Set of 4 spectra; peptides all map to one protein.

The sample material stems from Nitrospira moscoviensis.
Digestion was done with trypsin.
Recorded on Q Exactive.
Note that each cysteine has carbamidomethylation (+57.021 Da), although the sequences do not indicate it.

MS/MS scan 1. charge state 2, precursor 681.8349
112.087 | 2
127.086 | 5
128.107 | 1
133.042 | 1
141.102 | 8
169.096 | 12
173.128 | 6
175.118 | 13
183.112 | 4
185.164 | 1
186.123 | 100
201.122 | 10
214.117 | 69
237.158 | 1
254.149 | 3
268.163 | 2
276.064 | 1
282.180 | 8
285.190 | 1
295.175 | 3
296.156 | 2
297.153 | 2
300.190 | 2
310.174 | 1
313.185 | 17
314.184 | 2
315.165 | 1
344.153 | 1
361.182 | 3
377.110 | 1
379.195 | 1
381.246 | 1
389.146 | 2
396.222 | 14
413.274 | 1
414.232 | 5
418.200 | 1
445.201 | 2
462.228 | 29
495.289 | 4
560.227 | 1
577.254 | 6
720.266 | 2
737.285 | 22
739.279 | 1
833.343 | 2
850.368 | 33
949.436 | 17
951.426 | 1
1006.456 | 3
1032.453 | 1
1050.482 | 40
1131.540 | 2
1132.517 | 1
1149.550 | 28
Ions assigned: a2 at 186.123, b2 at 214.117, y9 at 1050.482, y7 at 850.368, y4 at 462.228, y10 at 1149.550, y6 at 737.285, y8 at 949.436, b3 at 313.185, b4-H2O at 396.222, y1 at 175.118, internal VT at 201.122, internal VVT-H2O at 282.180, internal VT-CO at 173.128, y5 at 577.254, b4 at 414.232, internal VT-H2O at 183.112, b5-H2O at 495.289, y3 at 361.182, b3-H2O at 295.175, internal VVT at 300.190, b3-NH3 at 296.156, y10-H2O at 1131.540, y4-NH3 at 445.201, y7-NH3 at 833.343, internal LCD at 389.146, immonium R-NH3 at 112.087, y10-NH3 at 1132.517, immonium C(cam) at 133.042, y5-NH3 at 560.227, a3 at 285.190, internal CD at 276.064, internal CDT at 377.110, y3-NH3 at 344.153, internal VTVL at 413.274
Suggested sequence: NVVTVLCDTGER (prob. 99%)

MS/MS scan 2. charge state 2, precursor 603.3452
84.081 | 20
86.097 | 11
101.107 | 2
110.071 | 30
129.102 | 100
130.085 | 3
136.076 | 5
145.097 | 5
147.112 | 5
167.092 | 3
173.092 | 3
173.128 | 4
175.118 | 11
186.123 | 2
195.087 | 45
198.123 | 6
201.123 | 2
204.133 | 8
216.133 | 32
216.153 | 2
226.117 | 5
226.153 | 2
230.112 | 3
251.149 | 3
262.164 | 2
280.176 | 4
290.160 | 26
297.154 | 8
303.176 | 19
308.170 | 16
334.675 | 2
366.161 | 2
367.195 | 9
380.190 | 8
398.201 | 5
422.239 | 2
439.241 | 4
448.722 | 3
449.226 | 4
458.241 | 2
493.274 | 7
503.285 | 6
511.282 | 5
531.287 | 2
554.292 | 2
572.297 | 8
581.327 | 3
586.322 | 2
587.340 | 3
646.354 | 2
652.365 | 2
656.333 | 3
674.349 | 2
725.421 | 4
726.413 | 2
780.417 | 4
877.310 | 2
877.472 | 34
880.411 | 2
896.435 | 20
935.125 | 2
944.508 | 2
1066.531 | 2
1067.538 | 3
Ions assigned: y1-H2O at 129.102, y9 at 877.472, immonium K-NH3 at 84.081, immonium L/I at 86.097, y3 at 367.195, y2 at 204.133, b10-NH3++ at 493.274, y10++ at 503.285, immonium Y at 136.076, y1 at 147.112, y9++ at 439.241, y8 at 780.417, a2 at 173.128, y5 at 581.327, y1-NH3 at 130.085, b2 at 201.123, y2-H2O at 186.123, b8 at 726.413, immonium K at 101.107, y6 at 652.365
Suggested sequence: LSKPGAATIYGK (prob. 99%)
Another precursor seems to contribute: HGIPMHLDGAR (2+, m/z 602.30): y1 at 175.118, b2 at 195.087, y3 at 303.176, b3 at 308.170, y5 at 531.287, y8 at 896.435

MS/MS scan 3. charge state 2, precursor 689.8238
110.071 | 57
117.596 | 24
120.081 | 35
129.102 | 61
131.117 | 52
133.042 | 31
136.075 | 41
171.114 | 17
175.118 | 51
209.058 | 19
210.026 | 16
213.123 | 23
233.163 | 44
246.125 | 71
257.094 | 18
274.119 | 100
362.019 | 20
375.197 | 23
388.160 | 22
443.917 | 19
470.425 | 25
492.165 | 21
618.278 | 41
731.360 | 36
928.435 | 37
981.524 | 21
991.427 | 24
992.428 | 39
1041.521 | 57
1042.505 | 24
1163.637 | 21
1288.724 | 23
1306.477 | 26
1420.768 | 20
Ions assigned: b2 at 274.119, a2 at 246.125, y9-CH4SO at 1041.521, y1 at 175.118, y5 at 618.278, y8 at 992.428, y8-CH4SO at 928.435, y6 at 731.360, immonium C(cam) at 133.042, y3 at 375.197, internal CLN at 388.160
Suggested sequence: ICLNM[+15.9949]INEAER (prob. 99%)

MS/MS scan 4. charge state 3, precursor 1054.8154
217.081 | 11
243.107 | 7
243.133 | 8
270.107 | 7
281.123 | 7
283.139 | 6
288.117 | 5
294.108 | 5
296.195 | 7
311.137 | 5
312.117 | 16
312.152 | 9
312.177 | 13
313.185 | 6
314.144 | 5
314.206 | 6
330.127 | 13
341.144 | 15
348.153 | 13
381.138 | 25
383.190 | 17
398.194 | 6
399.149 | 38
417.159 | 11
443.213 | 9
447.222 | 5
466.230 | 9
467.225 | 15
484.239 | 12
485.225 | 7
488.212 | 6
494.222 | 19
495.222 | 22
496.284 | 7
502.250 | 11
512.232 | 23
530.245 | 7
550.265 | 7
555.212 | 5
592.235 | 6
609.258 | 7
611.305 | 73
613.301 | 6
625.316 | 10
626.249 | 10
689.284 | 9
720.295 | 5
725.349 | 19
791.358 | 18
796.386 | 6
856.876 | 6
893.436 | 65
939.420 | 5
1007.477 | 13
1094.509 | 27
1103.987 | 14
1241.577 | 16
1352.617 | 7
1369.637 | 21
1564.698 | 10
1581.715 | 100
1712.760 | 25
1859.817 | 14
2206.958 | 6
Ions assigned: b14 at 1581.715, y5 at 611.305, y8 at 893.436, b4-H2O at 399.149, y10 at 1094.509, y15 at 1712.760, b5-H2O at 512.232, internal PSYF at 495.222, y12 at 1369.637, y6 at 725.349, y14++ at 791.358, y11 at 1241.577, b3-H2O at 312.117, internal PDQ at 341.144, y16 at 1859.817, y19++ at 1103.987, y9 at 1007.477, b3 at 330.127, internal PSY at 348.153, y2 at 312.177, internal ES at 217.081, b4 at 417.159, a5 at 502.250, b14-NH3 at 1564.698, b6-H2O at 625.316, y3 at 443.213, internal PDQFSN at 689.284, b5 at 530.245, internal QN at 243.107, internal AES-H2O at 270.107, internal SIL-H2O at 296.195, y12-NH3 at 1352.617, y19 at 2206.958, internal NPA at 283.139, internal SIL at 314.206, y7 at 796.386, internal PDQF at 488.212, internal LAQ at 313.185, y15++ at 856.876, internal YF at 311.137, internal AES at 288.117, internal AQN at 314.144, y8++ at 447.222
Suggested sequence: EAESILAQNPSYFMPDQFSNPANPAMHR (prob. 99%)

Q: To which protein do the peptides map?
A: cysteine synthase (cysK, A0A0K2GDY0).

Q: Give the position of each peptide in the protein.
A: LSKPGAATIYGK (24-35), ICLNMINEAER (49-59), EAESILAQNPSYFMPDQFSNPANPAMHR (130-157), NVVTVLCDTGER (288-299).

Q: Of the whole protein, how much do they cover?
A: That is 63 of 309 residues, so 20%.